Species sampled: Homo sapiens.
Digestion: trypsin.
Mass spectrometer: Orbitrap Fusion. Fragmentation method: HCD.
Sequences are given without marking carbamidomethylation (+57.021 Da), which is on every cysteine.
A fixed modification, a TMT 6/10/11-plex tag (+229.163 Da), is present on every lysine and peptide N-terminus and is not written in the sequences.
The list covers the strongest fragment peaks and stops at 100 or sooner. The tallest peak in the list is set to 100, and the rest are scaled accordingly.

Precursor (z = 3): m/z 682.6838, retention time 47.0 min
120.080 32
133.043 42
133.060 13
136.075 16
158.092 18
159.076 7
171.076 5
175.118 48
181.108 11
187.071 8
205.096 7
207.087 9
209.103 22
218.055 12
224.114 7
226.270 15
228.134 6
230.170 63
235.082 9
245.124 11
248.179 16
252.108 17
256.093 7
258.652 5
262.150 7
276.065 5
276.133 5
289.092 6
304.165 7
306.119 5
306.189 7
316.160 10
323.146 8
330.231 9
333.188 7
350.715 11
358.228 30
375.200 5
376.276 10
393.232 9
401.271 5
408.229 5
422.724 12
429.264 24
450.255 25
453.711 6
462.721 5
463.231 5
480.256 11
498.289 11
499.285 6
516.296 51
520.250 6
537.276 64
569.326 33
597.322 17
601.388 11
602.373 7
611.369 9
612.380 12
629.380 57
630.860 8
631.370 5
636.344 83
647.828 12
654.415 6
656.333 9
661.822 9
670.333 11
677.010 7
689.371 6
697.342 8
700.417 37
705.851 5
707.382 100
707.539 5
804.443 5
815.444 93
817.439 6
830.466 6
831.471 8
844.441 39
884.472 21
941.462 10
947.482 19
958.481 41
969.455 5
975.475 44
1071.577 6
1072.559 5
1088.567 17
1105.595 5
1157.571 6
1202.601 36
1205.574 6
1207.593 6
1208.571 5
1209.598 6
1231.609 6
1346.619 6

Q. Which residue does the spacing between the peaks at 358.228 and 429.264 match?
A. Observed 71.036, residue mass 71.037, matched to alanine (A).

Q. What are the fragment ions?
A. y1 at 175.118, y2 at 262.150, y3 at 333.188, y4 at 480.256, y5 at 537.276, y6 at 636.344, y7 at 707.382, y8 at 844.441, y8^2 at 422.724, y9 at 958.481, y12 at 1346.619, b1 at 358.228, b2 at 429.264, b3 at 516.296, b4 at 629.380, b5 at 700.417, b6 at 815.444, b7 at 975.475, b8 at 1088.567, b9 at 1202.601, b10^2 at 670.333, b11^2 at 705.851, y1-NH3 at 158.092, y2-NH3 at 245.124, y3-NH3 at 316.160, y4-NH3 at 463.231, y5-NH3 at 520.250, y7-H2O at 689.371, y9-NH3 at 941.462, b3-H2O at 498.289, b4-H2O at 611.369, b10-NH3^2 at 661.822, b11-NH3^2 at 697.342, a1 at 330.231, a2 at 401.271, a4 at 601.388, a7 at 947.482, precursor-NH3^3 at 677.010, int(AS) at 159.076, int(HA-CO) at 181.108, int(AD) at 187.071, int(GF) at 205.096, int(HA) at 209.103, int(NH-CO) at 224.114, int(LN) at 228.134, int(NH) at 252.108, int(DC) at 276.065, int(GFA) at 276.133, int(VGF) at 304.165, int(NHA) at 323.146, int(AVGF) at 375.200, imm F at 120.080, imm C(cam) at 133.043, tag ion at 230.170

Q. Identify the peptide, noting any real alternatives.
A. QASLADCLNHAVGFASR [confident]

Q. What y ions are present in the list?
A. y1, y2, y3, y4, y5, y6, y7, y8, y9 and y12.